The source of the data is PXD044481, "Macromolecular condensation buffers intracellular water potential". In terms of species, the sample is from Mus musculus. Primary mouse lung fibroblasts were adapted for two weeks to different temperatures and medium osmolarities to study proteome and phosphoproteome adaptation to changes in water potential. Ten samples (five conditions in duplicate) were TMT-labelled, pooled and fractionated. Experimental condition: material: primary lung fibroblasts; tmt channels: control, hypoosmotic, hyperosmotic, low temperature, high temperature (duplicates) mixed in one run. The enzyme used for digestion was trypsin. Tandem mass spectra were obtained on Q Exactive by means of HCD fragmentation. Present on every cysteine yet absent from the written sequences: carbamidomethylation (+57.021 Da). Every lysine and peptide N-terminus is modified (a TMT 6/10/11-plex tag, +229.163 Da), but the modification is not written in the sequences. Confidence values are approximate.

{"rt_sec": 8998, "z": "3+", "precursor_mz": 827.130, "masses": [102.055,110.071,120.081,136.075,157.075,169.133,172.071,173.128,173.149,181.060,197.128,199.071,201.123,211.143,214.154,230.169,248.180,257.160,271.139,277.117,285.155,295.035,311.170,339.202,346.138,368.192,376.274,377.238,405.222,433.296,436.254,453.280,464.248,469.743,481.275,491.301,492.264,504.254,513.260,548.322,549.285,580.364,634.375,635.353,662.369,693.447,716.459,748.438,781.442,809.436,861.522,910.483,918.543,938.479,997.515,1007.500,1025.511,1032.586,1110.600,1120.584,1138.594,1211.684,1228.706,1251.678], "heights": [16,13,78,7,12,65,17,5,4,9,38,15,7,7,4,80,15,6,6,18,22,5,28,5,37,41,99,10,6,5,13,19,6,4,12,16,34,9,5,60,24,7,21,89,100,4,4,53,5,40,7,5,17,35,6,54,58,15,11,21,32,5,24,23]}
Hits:
  FDGIFESLLPVNGLLSGDK - 99%
Modified residues: only the fixed ones; Molecular formula: C109[13C]8H185N23[15N]2O33; Source protein: Epidermal growth factor receptor substrate 15-like 1 (Eps15l1, Q60902); Organism: Mus musculus; Measured neutral mass: 2478.368 Da; Order not fixed by the main ion series: P10-V11
Labelled peaks: E immonium (102.055); F immonium (120.081); internal PV-CO (169.133); internal NG (172.071); internal SL-CO (173.128); internal PV (197.128); internal SL (201.123); internal LP (211.143); tag ion (230.169); internal VNG (271.139); internal FE (277.117); internal NGL (285.155); internal PVN (311.170); internal PVNG (368.192); y1+ (376.274); b1+ (377.238); internal PVNGL (481.275); y2+ (491.301); b2+ (492.264); y3+ (548.322); b3+ (549.285); a4+ (634.375); y4+ (635.353); b4+ (662.369); y5+ (748.438); a5+ (781.442); b5+ (809.436); y6+ (861.522); a6+ (910.483); y7+ (918.543); b6+ (938.479); a7+ (997.515); b7-H2O+ (1007.500); b7+ (1025.511); y8+ (1032.586); a8+ (1110.600); b8-H2O+ (1120.584); b8+ (1138.594); y10-NH3+ (1211.684); y10+ (1228.706); b9+ (1251.678)